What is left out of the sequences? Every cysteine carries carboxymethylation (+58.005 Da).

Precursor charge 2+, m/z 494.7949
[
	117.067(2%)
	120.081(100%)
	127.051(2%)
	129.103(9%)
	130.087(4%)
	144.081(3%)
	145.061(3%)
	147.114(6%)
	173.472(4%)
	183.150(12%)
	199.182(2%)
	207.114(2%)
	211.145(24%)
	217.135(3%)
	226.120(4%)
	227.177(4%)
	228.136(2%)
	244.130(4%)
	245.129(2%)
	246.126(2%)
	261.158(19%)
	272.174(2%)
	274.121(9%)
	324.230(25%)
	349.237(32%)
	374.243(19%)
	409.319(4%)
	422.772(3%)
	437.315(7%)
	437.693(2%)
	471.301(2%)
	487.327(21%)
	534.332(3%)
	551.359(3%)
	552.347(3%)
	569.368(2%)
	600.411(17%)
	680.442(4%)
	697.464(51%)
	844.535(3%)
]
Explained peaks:
147.11  y1 +K
261.16  y2 +N
374.24  y3 +I
487.33  y4 +I
600.41  y5 +L
697.46  y6 +P
349.24  y6++
844.54  y7 +F
422.77  y7++
145.06  b2 +GS
129.10  y1-H2O
130.09  y1-NH3
244.13  y2-NH3
680.44  y6-NH3
127.05  b2-H2O
274.12  b3-H2O
117.07  a2
183.15  PL-CO internal
199.18  LI-CO internal
211.15  PL internal
217.14  FP-CO internal
227.18  LI internal
228.14  IN internal
245.13  FP internal
324.23  PLI internal
437.32  PLII internal
471.30  FPLI internal
551.36  PLIIN internal
120.08  immonium F
Call: GSFPLIINK 0.99
Chemical formula: C47H77N11O12; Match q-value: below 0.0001; Order not shown by the fragments: G1-S2

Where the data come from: The sample material stems from Mus musculus. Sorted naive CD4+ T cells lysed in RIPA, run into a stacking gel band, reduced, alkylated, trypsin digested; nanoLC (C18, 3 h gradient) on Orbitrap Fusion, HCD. The sample: material: CD4+ T cells. Digestion enzyme: trypsin. Recorded on Orbitrap Fusion.